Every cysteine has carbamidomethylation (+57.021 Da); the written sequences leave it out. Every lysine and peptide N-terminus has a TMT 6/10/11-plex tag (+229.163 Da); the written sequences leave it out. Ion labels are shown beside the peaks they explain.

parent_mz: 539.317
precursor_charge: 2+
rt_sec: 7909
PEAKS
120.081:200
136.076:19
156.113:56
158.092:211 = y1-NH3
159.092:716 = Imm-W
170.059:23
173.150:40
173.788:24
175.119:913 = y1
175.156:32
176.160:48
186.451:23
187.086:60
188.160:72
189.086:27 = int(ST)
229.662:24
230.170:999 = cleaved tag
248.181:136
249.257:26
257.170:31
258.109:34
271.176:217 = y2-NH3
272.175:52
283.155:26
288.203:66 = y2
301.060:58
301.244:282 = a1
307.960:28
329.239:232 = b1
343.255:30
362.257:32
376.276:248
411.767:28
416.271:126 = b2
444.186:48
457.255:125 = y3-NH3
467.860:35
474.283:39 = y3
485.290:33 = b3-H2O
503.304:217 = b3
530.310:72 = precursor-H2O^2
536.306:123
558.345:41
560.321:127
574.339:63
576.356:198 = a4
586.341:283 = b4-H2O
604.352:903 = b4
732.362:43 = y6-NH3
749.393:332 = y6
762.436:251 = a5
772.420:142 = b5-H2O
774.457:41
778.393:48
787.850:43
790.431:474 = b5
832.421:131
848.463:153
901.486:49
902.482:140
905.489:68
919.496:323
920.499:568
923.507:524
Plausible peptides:
  VSSTWLR (very high, 99%)
Mods: only the fixed ones; Theoretical neutral mass: 1076.6181 Da; Backbone bonds with an ion: 6 of 6; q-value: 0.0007; Protein match: Uncharacterized protein CXorf38 (CXorf38, Q8TB03); Position in protein: 173-179; Observed mass: 1076.619 Da

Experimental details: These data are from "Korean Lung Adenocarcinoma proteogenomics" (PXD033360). The sample was prepared from Homo sapiens. Sample conditions: material: lung tissue; clinical group: never-smoker lung adenocarcinoma without EGFR or ALK alteration; extract: tryptic peptides, high-pH reversed-phase fraction, global proteome; fraction: 13. Enzyme: trypsin. Precursors were fragmented using HCD; instrument: Q Exactive.